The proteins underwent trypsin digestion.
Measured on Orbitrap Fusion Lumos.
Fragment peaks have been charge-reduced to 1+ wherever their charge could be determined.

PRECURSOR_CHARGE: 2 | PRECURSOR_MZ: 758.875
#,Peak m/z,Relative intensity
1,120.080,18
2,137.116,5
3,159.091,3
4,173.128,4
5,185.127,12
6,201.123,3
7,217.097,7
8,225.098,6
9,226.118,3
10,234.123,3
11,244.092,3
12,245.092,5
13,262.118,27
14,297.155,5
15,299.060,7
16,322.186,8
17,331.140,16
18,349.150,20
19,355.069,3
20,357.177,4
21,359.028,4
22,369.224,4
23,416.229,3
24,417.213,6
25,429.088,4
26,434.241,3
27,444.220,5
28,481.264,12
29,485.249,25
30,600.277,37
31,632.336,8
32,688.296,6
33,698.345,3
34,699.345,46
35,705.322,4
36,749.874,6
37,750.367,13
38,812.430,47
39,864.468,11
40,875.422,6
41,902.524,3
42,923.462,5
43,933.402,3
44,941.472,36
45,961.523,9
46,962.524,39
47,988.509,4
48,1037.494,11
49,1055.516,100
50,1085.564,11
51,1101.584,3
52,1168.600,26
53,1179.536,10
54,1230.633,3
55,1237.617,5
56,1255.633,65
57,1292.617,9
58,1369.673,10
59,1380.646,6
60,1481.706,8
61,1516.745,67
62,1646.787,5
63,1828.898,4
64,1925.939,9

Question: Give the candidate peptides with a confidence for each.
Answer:
  FNSLNELVDFYR (near certain)

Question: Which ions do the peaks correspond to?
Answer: imm. F (120.080); int SL-28 (173.128); int SL (201.123); a2 (234.123); int NE (244.092); b2-17 (245.092); b2 (262.118); b3-18 (331.140); b3 (349.150); int LNE (357.177); b4-18 (444.220); y3 (485.249); y4 (600.277); b6-17 (688.296); y5 (699.345); b6 (705.322); precursor-18^2 (749.874); precursor-17^2 (750.367); y6 (812.430); y7-18 (923.462); y7 (941.472); y8-18 (1037.494); y8 (1055.516); y9 (1168.600); y10-18 (1237.617); y10 (1255.633); y11 (1369.673); precursor (1516.745)

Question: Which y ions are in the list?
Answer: y3, y4, y5, y6, y7, y8, y9, y10 and y11.

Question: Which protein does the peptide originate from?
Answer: GRB2-related adapter protein (GRAP, Q13588), residues 125 to 136.

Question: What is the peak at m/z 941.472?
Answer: m/z 941.472 is due to y7, that is, the last 7 residues (ELVDFYR), charge 1+.